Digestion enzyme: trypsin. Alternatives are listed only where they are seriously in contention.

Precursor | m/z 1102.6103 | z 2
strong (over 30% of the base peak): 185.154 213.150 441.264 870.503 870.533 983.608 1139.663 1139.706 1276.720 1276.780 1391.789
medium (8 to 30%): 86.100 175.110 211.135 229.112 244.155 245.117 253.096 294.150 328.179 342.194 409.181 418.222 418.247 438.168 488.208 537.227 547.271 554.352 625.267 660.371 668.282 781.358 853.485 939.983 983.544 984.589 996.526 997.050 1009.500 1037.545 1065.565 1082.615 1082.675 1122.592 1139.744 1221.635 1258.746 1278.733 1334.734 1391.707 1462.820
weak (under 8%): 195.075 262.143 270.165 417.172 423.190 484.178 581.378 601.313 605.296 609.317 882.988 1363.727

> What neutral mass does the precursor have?
Computed: 2203.206 Da. Method: (m/z − 1.00728) × 2.

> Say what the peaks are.
ion	m/z
y(4)	418.25
y(6) +IE	660.37
y(8) +PI	870.50
y(10) +VL	1082.68
y(11) +G	1139.66
y(12) +H	1276.72
y(13) +D	1391.79
y(14) +A	1462.82
y(18)^2+	939.98
y(19)^2+ +I	996.53
b(4)	441.26
b(5) +L	554.35
b(12)	1221.64
b(13) +L	1334.73
y(8)-NH3	853.49
y(12)-H2O	1258.75
y(20)-NH3^2+	1037.55
int DHGV	409.18

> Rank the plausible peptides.
IVIDLMGADHGVLPIIEGVSR - high, 99%

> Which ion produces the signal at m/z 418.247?
m/z 418.247 is due to y(4), that is, the last 4 residues (GVSR), charge 1+.

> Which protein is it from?
Phosphate acyltransferase (plsX, Q9ZMN1, Helicobacter pylori), residues 3 to 23.